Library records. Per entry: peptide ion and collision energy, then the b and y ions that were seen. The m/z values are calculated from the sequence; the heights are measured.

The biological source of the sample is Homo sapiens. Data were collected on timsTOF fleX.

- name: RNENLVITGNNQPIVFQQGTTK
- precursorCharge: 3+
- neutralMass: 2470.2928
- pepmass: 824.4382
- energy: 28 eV
Ion m/z, Abundance, ion
248.16, 174, y2
406.23, 356, y4
420.24, 326, b7²⁺
470.76, 529, b8²⁺
534.29, 182, y5
559.81, 999, y10²⁺
613.32, 533, b11²⁺
623.84, 360, y11²⁺
627.32, 343, b5
662.35, 313, y6
677.35, 538, b12²⁺
680.86, 220, y12²⁺
725.87, 288, b13²⁺
726.39, 161, b6
737.89, 440, y13²⁺
766.40, 356, y14²⁺
782.42, 322, b14²⁺
809.42, 517, y7
816.92, 38, y15²⁺
831.95, 296, b15²⁺
839.47, 347, b7
873.46, 195, y16²⁺
905.48, 284, b16²⁺
908.48, 89, y8
923.00, 453, y17²⁺
940.52, 186, b8
997.54, 245, b9
1021.57, 199, y9
1033.54, 356, b18²⁺
1111.59, 212, b10
1112.58, 97, b20²⁺
1118.62, 326, y10
1246.68, 102, y11
1353.69, 339, b12

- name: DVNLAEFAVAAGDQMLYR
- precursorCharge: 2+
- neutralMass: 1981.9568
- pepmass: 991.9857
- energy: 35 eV
Ion m/z, Abundance, ion
513.27, 445, b5
582.31, 293, y4
642.31, 999, b6
789.38, 543, b7
825.39, 640, y6
882.41, 521, y7
953.45, 521, y8
959.48, 673, b9
1024.49, 423, y9
1030.52, 662, b10
1101.56, 500, b11
1123.56, 630, y10
1341.66, 500, y12

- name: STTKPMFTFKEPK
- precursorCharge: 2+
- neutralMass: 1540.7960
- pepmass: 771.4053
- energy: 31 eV
Ion m/z, Abundance, ion
244.17, 609, y2
373.21, 585, y3
418.23, 548, b4
648.37, 341, y5
896.49, 792, y7
1027.53, 999, y8
1124.58, 512, y9
1298.64, 475, b11